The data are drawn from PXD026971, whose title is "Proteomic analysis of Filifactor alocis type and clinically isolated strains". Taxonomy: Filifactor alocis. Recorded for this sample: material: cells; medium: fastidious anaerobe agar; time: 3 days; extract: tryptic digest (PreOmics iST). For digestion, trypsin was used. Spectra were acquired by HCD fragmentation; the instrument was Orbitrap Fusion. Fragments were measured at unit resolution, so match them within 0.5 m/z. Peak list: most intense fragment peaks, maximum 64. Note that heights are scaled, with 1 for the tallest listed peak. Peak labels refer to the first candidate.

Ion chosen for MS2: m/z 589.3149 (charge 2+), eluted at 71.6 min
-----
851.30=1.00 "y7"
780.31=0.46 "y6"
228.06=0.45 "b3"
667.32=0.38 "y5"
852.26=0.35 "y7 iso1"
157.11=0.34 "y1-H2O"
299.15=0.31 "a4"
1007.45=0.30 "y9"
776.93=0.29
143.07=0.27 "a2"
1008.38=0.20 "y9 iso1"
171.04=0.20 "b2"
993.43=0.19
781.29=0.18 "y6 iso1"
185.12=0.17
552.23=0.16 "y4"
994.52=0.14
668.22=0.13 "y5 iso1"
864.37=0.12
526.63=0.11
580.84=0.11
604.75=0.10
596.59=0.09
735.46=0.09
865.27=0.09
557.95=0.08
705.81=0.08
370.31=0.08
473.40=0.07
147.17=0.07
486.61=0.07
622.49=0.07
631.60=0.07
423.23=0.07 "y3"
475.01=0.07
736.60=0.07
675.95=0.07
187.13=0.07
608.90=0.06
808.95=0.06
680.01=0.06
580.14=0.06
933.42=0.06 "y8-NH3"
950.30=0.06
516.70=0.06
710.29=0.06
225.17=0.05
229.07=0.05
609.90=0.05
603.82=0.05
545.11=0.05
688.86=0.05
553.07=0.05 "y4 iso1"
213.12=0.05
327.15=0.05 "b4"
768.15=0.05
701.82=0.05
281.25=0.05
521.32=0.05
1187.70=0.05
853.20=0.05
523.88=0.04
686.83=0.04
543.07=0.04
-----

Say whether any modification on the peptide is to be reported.
Negative.

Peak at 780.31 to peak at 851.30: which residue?
The gap amounts to 70.99; the matching residue is alanine (A) at residue mass 71.04.

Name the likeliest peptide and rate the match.
GLGVALDETFR (0.99)

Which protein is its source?
1-deoxy-D-xylulose-5-phosphate synthase (dxs, D6GQF0), residues 475 to 485.